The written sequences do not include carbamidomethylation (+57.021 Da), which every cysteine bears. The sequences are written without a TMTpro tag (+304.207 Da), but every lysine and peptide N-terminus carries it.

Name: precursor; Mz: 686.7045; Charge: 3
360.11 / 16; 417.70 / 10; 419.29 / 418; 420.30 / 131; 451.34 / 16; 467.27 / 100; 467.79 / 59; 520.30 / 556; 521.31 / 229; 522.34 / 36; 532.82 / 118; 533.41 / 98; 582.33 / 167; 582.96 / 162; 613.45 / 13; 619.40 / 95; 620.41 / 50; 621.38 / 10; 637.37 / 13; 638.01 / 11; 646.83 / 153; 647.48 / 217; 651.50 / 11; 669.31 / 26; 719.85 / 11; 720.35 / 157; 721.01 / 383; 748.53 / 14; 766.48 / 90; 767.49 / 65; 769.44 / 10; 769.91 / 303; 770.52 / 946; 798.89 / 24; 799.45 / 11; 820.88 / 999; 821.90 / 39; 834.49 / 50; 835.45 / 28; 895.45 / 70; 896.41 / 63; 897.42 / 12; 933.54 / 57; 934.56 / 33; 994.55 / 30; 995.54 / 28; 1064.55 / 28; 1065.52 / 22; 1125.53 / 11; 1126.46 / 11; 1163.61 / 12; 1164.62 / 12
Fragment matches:
  419.29 y3
  420.30 y3 M+1
  467.27 b6++
  520.30 y4
  532.82 b7++
  582.33 b8++
  619.40 y5
  620.41 y5 M+1
  646.83 b9++
  720.35 b10++
  766.48 y6
  769.91 b11++ or y13++
  820.88 b12++
  834.49 b5
  835.45 b5 M+1
  895.45 y7
  933.54 b6
  934.56 b6 M+1
  994.55 y8
  1064.55 b7
  1065.52 b7 M+1
  1163.61 b8
First choice: TDLAEVMVEFVTPFR - near certain, 99%
Modified residues: only the fixed ones
Molecular formula: C88[13C]7H149N19[15N]2O27S
Error: +4.3 ppm
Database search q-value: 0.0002
Protein: Tryptophan--tRNA ligase (trpS, A0A291QEG7)
Location: 277-291
Organism: Streptomyces formicae
Neutral mass: 2057.092 Da

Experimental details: Species sampled: Streptomyces formicae. Conditions of this sample: material: whole-cell biomass; medium: SFM agar; time: 5 days growth. Proteins were subjected to digestion with trypsin. For these measurements the instrument was Orbitrap Eclipse and fragmentation was done by CID. Fragment tolerance: 0.5 m/z.